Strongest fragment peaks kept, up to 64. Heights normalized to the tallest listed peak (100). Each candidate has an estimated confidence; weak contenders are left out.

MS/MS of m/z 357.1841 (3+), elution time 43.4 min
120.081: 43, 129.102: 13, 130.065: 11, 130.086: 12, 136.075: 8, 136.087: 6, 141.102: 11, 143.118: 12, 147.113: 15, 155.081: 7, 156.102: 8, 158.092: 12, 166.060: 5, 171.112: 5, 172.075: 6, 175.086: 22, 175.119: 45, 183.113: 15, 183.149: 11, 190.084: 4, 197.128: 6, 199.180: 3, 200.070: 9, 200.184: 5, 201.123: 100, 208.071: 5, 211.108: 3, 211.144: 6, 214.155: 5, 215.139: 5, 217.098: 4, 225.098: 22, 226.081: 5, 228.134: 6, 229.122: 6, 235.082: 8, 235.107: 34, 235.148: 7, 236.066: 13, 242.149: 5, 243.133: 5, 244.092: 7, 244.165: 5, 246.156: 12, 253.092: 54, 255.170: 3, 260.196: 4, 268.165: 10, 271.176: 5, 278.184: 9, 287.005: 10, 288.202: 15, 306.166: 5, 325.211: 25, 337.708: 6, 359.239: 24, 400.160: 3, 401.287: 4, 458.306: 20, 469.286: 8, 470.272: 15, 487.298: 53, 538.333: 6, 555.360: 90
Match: DFDHPGLLR
Confidence: 99%
Not ruled out: -
Modifications: none
Monoisotopic mass: 1068.5352 Da
Precursor error: -4.5 ppm
Intensity explained: 32%
Cleavages seen: 5 of 8
Neutral mass: 1068.530 Da
Residues whose order the peaks leave open: D1-H4
Matched peaks:
- 120.08: F immonium
- 158.09: y1-NH3
- 175.12: y1
- 235.11: a2
- 268.17: int(PGL)
- 271.18: y2-NH3
- 278.18: y5²⁺
- 288.20: y2
- 400.16: int(FDH)
- 401.29: y3
- 458.31: y4
- 538.33: y5-NH3
- 555.36: y5

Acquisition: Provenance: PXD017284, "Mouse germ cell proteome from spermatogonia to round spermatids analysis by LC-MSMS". Sample species: Mus musculus. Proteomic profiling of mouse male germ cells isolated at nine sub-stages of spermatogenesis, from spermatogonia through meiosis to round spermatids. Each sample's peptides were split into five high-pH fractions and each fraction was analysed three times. The protease used was trypsin. Instrument = Q Exactive HF; fragmentation = HCD.